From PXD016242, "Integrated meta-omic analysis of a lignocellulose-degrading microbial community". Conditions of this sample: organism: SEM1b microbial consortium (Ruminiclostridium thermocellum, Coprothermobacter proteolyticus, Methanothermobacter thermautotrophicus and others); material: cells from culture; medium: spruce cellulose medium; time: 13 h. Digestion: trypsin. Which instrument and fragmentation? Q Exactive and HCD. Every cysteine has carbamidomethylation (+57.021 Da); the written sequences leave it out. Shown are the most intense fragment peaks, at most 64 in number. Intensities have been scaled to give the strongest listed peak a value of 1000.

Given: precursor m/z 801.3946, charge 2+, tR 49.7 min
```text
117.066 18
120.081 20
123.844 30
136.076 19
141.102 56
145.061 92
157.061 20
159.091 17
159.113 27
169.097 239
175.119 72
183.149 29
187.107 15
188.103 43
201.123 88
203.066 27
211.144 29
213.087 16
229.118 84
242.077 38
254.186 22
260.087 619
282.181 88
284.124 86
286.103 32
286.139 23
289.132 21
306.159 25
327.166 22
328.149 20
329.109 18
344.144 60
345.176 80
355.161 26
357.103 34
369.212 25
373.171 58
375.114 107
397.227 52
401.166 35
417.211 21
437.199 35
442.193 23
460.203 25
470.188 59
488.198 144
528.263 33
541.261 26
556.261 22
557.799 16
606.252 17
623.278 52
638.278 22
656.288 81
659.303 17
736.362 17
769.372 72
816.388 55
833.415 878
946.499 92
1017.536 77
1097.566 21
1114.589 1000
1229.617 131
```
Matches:
* SGDLDPAIPIWMMR, 99%
PTMs: none; Chemical formula: C71H112N18O20S2; Error: +0.3 ppm; Explained intensity: 88%; Cleavages seen: 12 of 13; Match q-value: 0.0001; Protein: Acetate kinase (ackA, B5Y7W0); Precursor neutral mass: 1600.775 Da
Peak labels: {"1114.589": "y9", "833.415": "y6", "260.087": "b3", "169.097": "internal-PA", "488.198": "b5", "1229.617": "y10", "145.061": "b2", "946.499": "y7", "282.181": "internal-PAI", "201.123": "internal-DL-CO", "284.124": "internal-DPA", "229.118": "internal-DL", "656.288": "b7", "345.176": "a4", "1017.536": "y8", "175.119": "y1", "769.372": "b8", "344.144": "internal-DLD", "470.188": "b5-H2O", "373.171": "b4", "141.102": "internal-PA-CO", "816.388": "y6-NH3", "623.278": "y4", "242.077": "b3-H2O", "401.166": "internal-GDLD", "437.199": "y3", "528.263": "internal-PIWM", "211.144": "internal-IP", "183.149": "internal-IP-CO", "355.161": "b4-H2O", "306.159": "y2", "460.203": "a5", "286.139": "internal-GDL", "638.278": "b7-H2O", "289.132": "y2-NH3", "1097.566": "y9-NH3", "117.066": "a2", "736.362": "y5", "159.091": "W immonium", "606.252": "y4-NH3", "659.303": "internal-PIWMM", "213.087": "internal-DP", "557.799": "y9^2"}